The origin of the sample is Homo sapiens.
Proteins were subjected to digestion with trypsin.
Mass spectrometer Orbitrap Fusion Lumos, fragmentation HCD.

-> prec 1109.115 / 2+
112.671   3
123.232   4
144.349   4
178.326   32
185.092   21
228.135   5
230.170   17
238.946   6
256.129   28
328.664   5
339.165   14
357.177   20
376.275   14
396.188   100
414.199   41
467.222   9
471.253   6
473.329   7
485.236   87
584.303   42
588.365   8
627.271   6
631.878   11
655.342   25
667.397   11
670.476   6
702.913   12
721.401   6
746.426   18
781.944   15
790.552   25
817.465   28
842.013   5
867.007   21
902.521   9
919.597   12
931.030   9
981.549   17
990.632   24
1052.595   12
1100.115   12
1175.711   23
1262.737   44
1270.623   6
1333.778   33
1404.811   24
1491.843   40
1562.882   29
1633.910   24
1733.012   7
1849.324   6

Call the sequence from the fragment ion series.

The precursor, m/z 1109.115 with charge state 2+, has neutral mass 2216.215 Da.

The y-ion series, read from the C-terminus, with a start of 19.018 (water plus a proton):
y1 376.275: +357.257 = K(+229.16)
y3 790.552: +414.277 = a gap that could be G + K(+229.16)
y4 919.597: +129.045 = E
y5 990.632: +71.035 = A
y7 1175.711: +185.079 = a gap that could be A + N, or G + Q
y8 1262.737: +87.026 = S
y9 1333.778: +71.041 = A
y10 1404.811: +71.033 = A
y11 1491.843: +87.032 = S
y12 1562.882: +71.039 = A
y13 1633.910: +71.028 = A
Last y -> MH+ (whole peptide): 583.31 = a gap, left open

The b ladder begins at 1.007 (a proton) and is read from the N-terminus:
b2 185.092: +184.085 = a gap that could be P + S
b3 256.129: +71.037 = A
b4 357.177: +101.048 = T
b5 414.199: +57.022 = G
b6 485.236: +71.037 = A
b7 584.303: +99.067 = V
b8 655.342: +71.039 = A

Reading, N- to C-terminus: <184.085>ATGAVAASAAS<185.079>AE<414.277>K(tmt) (unresolved stretches are given as masses).

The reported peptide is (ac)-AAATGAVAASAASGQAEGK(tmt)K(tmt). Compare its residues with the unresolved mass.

- (ac)-AA: calculated 184.085, observed 184.085
- GQ: calculated 185.080, observed 185.079
- GK(tmt): calculated 414.279, observed 414.277
Calculated mass 2216.217 Da; observed 2216.215 Da.

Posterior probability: 99%
Annotation:
ion	m/z
y1	376.275
y3	790.552
y4	919.597
y5	990.632
y7	1175.711
y8	1262.737
y9	1333.778
y10	1404.811
y10^2	702.913
y11	1491.843
y11^2	746.426
y12	1562.882
y12^2	781.944
y13	1633.910
y13^2	817.465
y14	1733.012
y14^2	867.007
y15^2	902.521
y16^2	931.030
y17^2	981.549
y19^2	1052.595
b2	185.092
b3	256.129
b4	357.177
b5	414.199
b6	485.236
b7	584.303
b8	655.342
b4-H2O	339.165
b5-H2O	396.188
b6-H2O	467.222
a3	228.135
prec-H2O^2	1100.115
intact tag	230.170